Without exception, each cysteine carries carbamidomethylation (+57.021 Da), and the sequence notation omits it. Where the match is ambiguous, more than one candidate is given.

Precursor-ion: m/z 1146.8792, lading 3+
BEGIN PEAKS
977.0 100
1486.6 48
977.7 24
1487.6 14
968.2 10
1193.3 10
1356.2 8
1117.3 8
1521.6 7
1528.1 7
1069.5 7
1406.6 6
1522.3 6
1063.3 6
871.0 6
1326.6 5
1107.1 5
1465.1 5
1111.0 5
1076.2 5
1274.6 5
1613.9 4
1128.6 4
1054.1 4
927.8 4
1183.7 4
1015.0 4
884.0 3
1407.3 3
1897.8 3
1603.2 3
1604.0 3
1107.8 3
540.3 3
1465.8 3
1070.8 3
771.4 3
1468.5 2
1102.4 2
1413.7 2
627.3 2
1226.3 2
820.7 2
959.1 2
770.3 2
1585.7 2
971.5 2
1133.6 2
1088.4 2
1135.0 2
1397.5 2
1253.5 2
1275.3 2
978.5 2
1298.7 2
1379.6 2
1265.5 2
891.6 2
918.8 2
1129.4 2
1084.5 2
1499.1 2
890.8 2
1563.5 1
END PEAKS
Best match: VITAGGKPEACVDDKPQSVPYATYYW[+31.9898]LYGSA, 90%
Modified residues: dioxidation on W26; Molecular formula: C156H228N36O50S; Monoisotopic mass: 3437.6126 Da; Mass error: +0.9 ppm; Intensity explained: 65%; Backbone bonds with an ion: 17 of 30; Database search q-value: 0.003
Ions assigned: 627.3 (b7); 771.4 (b15++); 884.0 (b17++); 968.2 (b19-H2O++); 977.0 (b19++); 1084.5 (b11); 1107.1 (b21++); 1117.3 (b30+++); 1128.6 (y19++); 1183.7 (b12); 1193.3 (b23++); 1274.6 (b24++); 1298.7 (b13); 1356.2 (b25++); 1406.6 (y24++); 1413.7 (b14); 1465.1 (b26++); 1486.6 (y12); 1487.6 (y12 13C); 1521.6 (b27++); 1603.2 (b28++); 1613.9 (y29++); 1897.8 (y16)

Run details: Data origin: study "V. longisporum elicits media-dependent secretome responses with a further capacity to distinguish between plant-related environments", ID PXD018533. Sample from Verticillium longisporum. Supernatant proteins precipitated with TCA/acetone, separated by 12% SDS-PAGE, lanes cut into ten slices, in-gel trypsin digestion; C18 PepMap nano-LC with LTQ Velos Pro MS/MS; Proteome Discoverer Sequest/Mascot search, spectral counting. Cleaved with trypsin. Spectra were acquired by CID fragmentation; the instrument was LTQ Orbitrap Velos. The fragment scans are low resolution (about ±0.5 m/z).